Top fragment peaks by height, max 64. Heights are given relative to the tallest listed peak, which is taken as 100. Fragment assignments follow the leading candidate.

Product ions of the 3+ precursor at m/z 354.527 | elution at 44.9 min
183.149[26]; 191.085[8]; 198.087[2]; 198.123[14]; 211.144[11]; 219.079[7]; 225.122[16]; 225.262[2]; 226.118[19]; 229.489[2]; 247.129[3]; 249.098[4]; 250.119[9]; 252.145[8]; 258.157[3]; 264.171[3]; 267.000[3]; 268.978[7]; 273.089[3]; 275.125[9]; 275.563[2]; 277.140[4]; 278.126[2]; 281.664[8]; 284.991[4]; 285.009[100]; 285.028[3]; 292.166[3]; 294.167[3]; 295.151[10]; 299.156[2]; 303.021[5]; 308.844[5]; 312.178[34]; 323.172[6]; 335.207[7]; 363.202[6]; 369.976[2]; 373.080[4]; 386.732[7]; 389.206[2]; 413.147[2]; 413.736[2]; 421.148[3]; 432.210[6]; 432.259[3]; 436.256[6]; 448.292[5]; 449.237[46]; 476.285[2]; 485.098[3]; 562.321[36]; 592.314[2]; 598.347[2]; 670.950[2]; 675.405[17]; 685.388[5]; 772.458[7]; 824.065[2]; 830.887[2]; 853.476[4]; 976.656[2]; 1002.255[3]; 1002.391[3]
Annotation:
312.178	y2
449.237	y3
225.122	y3^2+
562.321	y4
281.664	y4^2+
675.405	y5
772.458	y6
386.732	y6^2+
258.157	y6^3+
219.079	b2
294.167	y2-18
295.151	y2-17
432.210	y3-17
413.736	y7-17^2+
226.118	b3-64
323.172	b4-64
436.256	b5-64
191.085	a2
598.347	int(PIIHH)
Candidates, best first:
- M(ox)AAPIIHHR (high)
Mods: oxidation on M1; Formula: C46H76N16O11S; Monoisotopic mass: 1060.5600 Da; Bond coverage: 6 of 8; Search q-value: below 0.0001; Species: Chlorobaculum tepidum; Residues whose order the peaks leave open: M1-A2, H8-R9

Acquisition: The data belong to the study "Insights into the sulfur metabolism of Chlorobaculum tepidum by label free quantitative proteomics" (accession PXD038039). Sample: Chlorobaculum tepidum TLS. Experimental condition: material: whole cell lysate; time: 40 hours post incubation. The digestion used trypsin. Peptides were fragmented with HCD.